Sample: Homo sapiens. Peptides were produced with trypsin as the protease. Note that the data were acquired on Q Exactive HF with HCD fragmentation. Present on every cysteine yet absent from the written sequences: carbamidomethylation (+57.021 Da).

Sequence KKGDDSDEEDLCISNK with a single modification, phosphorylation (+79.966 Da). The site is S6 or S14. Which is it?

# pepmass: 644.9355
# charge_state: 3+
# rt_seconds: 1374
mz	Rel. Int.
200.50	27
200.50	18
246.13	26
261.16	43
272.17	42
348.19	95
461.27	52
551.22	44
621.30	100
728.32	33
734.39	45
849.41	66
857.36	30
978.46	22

Site = S6; peptide = KKGDDS(ph)DEEDLCISNK. For y_3+ at 348.19, y_5+ at 621.30 and y_7+ at 849.41, S6 gives a match and placement on S14 gives none.

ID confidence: 99%
Labelled peaks: 261.16 = y_2+; 348.19 = y_3+; 461.27 = y_4+; 551.22 = b_10-H3PO4++; 621.30 = y_5+; 728.32 = b_7-H3PO4+; 734.39 = y_6+; 849.41 = y_7+; 857.36 = b_8-H3PO4+; 978.46 = y_8+